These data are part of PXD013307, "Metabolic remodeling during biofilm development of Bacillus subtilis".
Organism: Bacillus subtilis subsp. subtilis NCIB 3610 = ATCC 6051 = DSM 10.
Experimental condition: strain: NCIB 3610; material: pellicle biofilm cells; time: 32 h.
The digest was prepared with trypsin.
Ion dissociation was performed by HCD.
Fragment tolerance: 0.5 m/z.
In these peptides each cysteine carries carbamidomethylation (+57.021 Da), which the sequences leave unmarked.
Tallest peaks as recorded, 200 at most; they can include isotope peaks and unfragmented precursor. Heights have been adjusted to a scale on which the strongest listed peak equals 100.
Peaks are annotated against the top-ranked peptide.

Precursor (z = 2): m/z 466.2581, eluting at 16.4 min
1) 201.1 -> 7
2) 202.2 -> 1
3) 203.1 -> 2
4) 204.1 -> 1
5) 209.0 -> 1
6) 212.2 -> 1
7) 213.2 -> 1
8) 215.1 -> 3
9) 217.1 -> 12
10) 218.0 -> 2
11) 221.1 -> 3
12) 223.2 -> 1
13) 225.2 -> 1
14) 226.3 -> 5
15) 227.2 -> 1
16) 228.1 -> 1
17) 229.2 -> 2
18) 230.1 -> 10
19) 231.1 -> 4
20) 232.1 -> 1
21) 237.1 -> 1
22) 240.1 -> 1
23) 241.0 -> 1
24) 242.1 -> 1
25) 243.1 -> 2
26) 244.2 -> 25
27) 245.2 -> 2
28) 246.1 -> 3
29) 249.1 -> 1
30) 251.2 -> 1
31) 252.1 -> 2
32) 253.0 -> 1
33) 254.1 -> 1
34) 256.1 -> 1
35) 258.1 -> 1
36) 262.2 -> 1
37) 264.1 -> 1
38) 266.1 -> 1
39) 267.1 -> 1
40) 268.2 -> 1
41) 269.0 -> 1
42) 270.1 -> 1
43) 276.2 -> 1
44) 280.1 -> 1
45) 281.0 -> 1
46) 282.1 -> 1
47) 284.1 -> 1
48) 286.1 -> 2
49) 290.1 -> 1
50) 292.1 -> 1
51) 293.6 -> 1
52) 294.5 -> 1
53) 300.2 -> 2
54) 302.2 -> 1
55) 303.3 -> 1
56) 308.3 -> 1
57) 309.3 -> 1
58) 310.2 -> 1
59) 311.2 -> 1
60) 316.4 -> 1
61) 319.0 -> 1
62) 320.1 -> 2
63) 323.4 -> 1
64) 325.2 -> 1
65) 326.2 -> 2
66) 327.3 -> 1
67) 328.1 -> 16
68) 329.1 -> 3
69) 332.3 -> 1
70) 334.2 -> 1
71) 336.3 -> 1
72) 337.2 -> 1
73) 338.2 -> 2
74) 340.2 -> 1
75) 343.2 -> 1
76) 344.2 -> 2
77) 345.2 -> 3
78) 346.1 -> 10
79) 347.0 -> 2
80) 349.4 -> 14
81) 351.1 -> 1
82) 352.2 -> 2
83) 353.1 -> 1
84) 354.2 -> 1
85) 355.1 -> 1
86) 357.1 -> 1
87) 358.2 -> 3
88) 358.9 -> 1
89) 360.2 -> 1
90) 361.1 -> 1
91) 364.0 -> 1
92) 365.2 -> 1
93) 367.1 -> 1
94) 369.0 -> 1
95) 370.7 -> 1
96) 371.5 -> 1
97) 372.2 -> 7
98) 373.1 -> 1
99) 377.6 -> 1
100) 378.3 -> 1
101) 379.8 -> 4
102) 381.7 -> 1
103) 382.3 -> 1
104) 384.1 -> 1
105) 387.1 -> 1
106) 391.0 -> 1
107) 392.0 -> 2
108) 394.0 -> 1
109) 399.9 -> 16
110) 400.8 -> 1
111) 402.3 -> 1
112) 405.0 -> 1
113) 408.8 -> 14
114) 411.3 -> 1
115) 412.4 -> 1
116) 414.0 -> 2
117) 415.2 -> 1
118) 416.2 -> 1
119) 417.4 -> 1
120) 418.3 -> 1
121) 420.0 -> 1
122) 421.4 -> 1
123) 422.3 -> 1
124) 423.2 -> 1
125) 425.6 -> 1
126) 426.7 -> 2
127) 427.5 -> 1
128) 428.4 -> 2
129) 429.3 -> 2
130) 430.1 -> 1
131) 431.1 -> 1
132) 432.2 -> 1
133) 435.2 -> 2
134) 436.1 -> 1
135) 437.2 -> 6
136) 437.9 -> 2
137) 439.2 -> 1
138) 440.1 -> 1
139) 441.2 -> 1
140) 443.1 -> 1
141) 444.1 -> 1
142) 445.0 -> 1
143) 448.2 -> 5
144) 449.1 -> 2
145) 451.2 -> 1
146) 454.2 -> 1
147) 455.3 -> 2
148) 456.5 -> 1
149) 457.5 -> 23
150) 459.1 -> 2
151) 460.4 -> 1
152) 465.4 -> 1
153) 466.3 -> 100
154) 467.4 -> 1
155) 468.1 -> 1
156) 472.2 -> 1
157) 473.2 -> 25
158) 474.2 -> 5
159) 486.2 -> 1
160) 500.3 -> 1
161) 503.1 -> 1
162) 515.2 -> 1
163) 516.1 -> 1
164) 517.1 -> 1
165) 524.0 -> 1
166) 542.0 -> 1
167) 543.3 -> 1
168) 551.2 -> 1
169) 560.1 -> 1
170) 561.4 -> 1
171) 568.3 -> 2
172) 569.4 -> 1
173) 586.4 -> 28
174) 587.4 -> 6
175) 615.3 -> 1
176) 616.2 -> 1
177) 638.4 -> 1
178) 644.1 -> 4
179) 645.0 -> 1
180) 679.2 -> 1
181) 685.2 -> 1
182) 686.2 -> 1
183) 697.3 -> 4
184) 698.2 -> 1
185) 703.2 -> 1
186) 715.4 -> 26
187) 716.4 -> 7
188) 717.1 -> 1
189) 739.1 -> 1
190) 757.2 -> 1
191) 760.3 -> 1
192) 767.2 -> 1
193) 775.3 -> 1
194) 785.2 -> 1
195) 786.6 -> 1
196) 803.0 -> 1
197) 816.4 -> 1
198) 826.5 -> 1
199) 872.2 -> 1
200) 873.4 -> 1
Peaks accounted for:
y(2) 244.2
y(3) 372.2
y(4) 473.2
y(5) 586.4
y(6) 715.4
y(6)^2 358.2
y(7) 816.4
y(7)^2 408.8
b(2) 217.1
b(3) 346.1
b(4) 459.1
y(4)-18 455.3
y(5)-18 568.3
y(6)-18 697.3
b(3)-18 328.1
precursor-18^2 457.5
y(3)+i 373.1
y(4)-18+i 456.5
y(4)+i 474.2
y(5)+i 587.4
y(6)-18+i 698.2
y(6)+i 716.4
Putative peptide: DTEITKPK
Conf.: confident
Modified residues: none
Calculated mass: 930.5022 Da
Precursor error: -0.6 ppm
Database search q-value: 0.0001
Source protein: Arginine transport ATP-binding protein ArtM (artM, P54537)
Taxon: Bacillus subtilis
Precursor neutral mass: 930.502 Da
Order not fixed by the main ion series: P7-K8